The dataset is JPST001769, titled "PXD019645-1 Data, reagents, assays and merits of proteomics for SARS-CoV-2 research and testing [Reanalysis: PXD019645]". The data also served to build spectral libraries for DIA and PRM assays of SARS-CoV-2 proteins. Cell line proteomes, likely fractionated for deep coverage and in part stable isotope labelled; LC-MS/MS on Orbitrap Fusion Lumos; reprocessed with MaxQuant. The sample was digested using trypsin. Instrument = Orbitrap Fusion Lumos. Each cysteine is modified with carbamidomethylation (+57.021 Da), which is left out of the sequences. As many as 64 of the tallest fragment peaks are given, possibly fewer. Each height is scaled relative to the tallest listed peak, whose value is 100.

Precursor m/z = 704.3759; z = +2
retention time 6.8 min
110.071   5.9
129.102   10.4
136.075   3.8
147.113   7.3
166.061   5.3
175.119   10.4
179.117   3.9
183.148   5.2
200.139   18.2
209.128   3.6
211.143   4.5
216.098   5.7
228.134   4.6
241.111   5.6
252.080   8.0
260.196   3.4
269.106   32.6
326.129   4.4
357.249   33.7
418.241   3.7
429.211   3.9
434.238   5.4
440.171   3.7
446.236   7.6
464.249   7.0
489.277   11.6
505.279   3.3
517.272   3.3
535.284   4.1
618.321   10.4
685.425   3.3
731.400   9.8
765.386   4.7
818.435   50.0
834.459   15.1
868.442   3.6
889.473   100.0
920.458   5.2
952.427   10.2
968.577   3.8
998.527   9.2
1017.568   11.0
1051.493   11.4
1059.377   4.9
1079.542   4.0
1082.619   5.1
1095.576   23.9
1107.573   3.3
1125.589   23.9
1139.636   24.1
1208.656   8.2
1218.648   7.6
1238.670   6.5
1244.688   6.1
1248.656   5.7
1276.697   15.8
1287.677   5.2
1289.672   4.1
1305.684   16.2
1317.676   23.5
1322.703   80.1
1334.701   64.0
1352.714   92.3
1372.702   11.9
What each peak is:
* 110.071 = immonium H
* 129.102 = y(1)-18
* 147.113 = y(1)
* 241.111 = a(2)
* 260.196 = y(2)
* 269.106 = b(2)
* 326.129 = b(3)
* 357.249 = y(3)
* 440.171 = b(5)
* 685.425 = y(7)
* 952.427 = b(11)
* 968.577 = y(10)
* 1051.493 = b(12)
* 1082.619 = y(12)
* 1139.636 = y(13)
* 1276.697 = y(14)
Possible sequences: {"MHGGGPSVTAGVPLK": 0.99}
Modified residues: none
Formula: C61H102N18O18S
Theoretical neutral mass: 1406.7340 Da
Precursor error: +2.3 ppm
Share of listed intensity explained: 20%
Backbone bonds with an ion: 9 of 14
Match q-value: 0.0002
Neutral mass: 1406.737 Da